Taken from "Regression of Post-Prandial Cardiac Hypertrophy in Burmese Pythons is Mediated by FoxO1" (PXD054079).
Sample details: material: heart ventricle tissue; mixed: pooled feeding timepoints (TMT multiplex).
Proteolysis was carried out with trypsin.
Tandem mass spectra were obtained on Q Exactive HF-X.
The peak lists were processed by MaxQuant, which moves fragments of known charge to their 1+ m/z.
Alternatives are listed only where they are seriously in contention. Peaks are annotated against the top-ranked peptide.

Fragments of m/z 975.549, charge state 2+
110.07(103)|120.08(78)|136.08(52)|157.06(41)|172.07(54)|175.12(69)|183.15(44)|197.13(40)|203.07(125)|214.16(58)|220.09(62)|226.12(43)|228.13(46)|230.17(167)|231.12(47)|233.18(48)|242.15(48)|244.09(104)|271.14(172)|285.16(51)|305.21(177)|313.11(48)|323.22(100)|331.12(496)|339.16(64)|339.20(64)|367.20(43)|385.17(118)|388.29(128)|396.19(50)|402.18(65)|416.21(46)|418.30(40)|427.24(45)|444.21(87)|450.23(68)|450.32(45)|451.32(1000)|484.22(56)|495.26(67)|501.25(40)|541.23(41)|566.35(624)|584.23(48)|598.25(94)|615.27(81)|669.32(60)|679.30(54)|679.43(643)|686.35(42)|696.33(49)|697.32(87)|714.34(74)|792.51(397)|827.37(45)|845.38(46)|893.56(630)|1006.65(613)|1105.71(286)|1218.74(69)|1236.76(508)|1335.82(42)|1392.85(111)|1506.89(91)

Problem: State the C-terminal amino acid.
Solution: Lysine, written K.

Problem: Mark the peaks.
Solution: 172.07 -> internal-NG; 203.07 -> b2; 214.16 -> internal-QI-CO; 228.13 -> internal-IN; 231.12 -> internal-VM; 242.15 -> internal-QI; 244.09 -> internal-DQ; 271.14 -> internal-NGV; 285.16 -> internal-ING; 305.21 -> intact tag; 313.11 -> b3-H2O; 331.12 -> b3; 402.18 -> internal-NGVM; 416.21 -> a4; 444.21 -> b4; 451.32 -> y1; 541.23 -> b5-NH3; 566.35 -> y2; 598.25 -> b6-NH3; 615.27 -> b6; 679.43 -> y3; 686.35 -> a7; 696.33 -> b7-H2O; 697.32 -> b7-NH3; 714.34 -> b7; 792.51 -> y4; 827.37 -> b8-H2O; 845.38 -> b8; 893.56 -> y5; 1006.65 -> y6; 1105.71 -> y7; 1218.74 -> y8-H2O; 1236.76 -> y8; 1335.82 -> y9; 1392.85 -> y10; 1506.89 -> y11

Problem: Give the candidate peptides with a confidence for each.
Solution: SDQINGVMVLTLLDK[TMTpro], 99%